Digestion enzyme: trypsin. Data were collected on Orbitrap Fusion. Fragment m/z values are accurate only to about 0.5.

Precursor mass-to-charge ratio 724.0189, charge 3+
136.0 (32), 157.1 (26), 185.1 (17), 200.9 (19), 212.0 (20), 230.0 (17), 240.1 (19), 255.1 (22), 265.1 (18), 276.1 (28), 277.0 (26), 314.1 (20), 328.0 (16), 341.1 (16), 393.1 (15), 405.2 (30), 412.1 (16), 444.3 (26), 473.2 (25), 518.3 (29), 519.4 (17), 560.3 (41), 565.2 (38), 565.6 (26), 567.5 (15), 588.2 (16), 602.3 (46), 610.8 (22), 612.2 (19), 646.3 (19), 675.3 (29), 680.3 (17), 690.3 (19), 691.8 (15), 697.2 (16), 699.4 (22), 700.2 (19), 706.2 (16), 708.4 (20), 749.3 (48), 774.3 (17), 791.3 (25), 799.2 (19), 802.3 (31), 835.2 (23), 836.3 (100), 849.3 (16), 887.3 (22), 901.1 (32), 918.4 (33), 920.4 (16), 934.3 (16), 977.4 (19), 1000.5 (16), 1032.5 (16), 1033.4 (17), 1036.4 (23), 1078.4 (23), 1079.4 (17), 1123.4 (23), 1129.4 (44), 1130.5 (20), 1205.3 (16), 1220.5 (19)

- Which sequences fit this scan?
  QTYIAEFSTPNGSQQIETR (confident)

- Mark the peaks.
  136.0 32 imm(Y)
157.1 26 unassigned
185.1 17 unassigned
200.9 19 unassigned
212.0 20 b2-18
230.0 17 b2
240.1 19 unassigned
255.1 22 unassigned
265.1 18 unassigned
276.1 28 y2
277.0 26 unassigned
314.1 20 unassigned
328.0 16 unassigned
341.1 16 unassigned
393.1 15 b3
405.2 30 y3
412.1 16 unassigned
444.3 26 unassigned
473.2 25 unassigned
518.3 29 y4
519.4 17 unassigned
560.3 41 b5-17
565.2 38 y10(2+)
565.6 26 unassigned
567.5 15 unassigned
588.2 16 unassigned
602.3 46 unassigned
610.8 22 unassigned
612.2 19 unassigned
646.3 19 y5
675.3 29 unassigned
680.3 17 unassigned
690.3 19 unassigned
691.8 15 unassigned
697.2 16 unassigned
699.4 22 unassigned
700.2 19 unassigned
706.2 16 b6
708.4 20 unassigned
749.3 48 unassigned
774.3 17 y6
791.3 25 unassigned
799.2 19 unassigned
802.3 31 unassigned
835.2 23 unassigned
836.3 100 b7-17
849.3 16 unassigned
887.3 22 unassigned
901.1 32 unassigned
918.4 33 y8
920.4 16 unassigned
934.3 16 unassigned
977.4 19 unassigned
1000.5 16 unassigned
1032.5 16 y9
1033.4 17 unassigned
1036.4 23 unassigned
1078.4 23 unassigned
1079.4 17 unassigned
1123.4 23 unassigned
1129.4 44 y10
1130.5 20 y10+i
1205.3 16 unassigned
1220.5 19 unassigned